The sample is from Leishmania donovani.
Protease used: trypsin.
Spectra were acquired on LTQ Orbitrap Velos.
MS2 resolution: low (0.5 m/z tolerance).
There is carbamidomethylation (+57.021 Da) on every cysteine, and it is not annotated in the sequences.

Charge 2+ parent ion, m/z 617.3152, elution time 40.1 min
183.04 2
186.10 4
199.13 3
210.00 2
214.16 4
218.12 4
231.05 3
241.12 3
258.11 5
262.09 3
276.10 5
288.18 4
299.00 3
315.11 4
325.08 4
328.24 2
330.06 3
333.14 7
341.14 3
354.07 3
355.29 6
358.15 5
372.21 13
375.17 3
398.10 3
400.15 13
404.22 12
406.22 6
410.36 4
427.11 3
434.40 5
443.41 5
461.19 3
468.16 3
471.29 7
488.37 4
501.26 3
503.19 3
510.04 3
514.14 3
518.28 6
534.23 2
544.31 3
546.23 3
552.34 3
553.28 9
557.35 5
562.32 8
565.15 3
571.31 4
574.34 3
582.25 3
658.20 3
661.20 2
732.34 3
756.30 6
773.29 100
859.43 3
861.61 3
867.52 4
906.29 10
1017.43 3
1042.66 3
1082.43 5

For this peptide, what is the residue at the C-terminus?
Arginine (R).

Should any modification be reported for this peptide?
No, none to report.

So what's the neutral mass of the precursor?
(m/z − 1.00728) × 2 = 1232.616 Da.

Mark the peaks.
406.22,y3 +CAR
562.32,y5 +GV
773.29,y7 +PN
553.28,y10++ +FGK
276.10,b3 +GAF
333.14,b4 +G
461.19,b5 +K
756.30,y7-NH3
258.11,b3-H2O
315.11,b4-H2O

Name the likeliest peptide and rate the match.
GAFGKPNGVCAR (confidence 0.99)

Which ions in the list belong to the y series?
y3, y5, y7 and y10.

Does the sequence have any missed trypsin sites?
No missed sites.

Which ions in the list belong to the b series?
b3, b4 and b5.

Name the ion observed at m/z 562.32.
Peak m/z 562.32 -> y5: the last 5 residues (GVCAR), charge 1+.